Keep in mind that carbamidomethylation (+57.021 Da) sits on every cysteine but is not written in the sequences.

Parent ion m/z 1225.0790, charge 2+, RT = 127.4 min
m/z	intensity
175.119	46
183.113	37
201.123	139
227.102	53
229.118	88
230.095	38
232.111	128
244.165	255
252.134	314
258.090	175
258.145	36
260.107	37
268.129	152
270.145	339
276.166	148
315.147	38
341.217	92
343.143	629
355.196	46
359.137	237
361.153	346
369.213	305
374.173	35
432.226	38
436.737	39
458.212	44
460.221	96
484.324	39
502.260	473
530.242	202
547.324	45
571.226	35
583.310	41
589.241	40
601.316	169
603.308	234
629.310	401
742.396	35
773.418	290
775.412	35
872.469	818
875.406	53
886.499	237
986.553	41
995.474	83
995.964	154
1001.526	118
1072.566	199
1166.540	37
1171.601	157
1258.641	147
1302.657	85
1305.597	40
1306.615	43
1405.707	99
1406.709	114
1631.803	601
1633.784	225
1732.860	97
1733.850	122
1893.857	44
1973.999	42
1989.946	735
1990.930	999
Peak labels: y1 +R at 175.119, y2 +T at 276.166, y4 +PE at 502.260, y5 +T at 603.308, y7 +GL at 773.418, y8 +L at 886.499, y9 +D at 1001.526, y10 +A at 1072.566, y11 +W at 1258.641, y12 +F at 1405.707, y14 +PE at 1631.803, y15 +T at 1732.860, y17 +PC at 1989.946, y17++ at 995.474, b2 +VT at 201.123, b3 +C at 361.153, b4 +V at 460.221, y20-H2O++ at 1166.540, b2-H2O at 183.113, b3-H2O at 343.143, a4 at 432.226, internal-PE at 227.102, internal-DL at 229.118, internal-PC-CO at 230.095, internal-CV-CO at 232.111, internal-PC at 258.090, internal-CV at 260.107, internal-PCT at 359.137, internal-GLTP at 369.213, internal-PEF at 374.173, y12 13C at 1406.709, y15 13C at 1733.850
Sequences that fit:
- VTCVPCTPEFWADLGLTPETR (prob. 0.99)
Mods: only the fixed ones
Elemental formula: C108H165N27O34S2
Monoisotopic mass: 2448.1454 Da
Protein: Uncharacterized protein (SPO3511, Q5LMQ2)
Protein positions: 54-74
Measured neutral mass: 2448.143 Da

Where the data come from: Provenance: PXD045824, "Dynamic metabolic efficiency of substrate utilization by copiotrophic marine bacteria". The study's record names Alteromonas macleodii and Ruegeria pomeroyi DSS-3. Recorded for this sample: strain: DSS-3; material: cells; medium: acetate. Digestion enzyme: trypsin. The mass spectrometer used for acquisition was Orbitrap Fusion.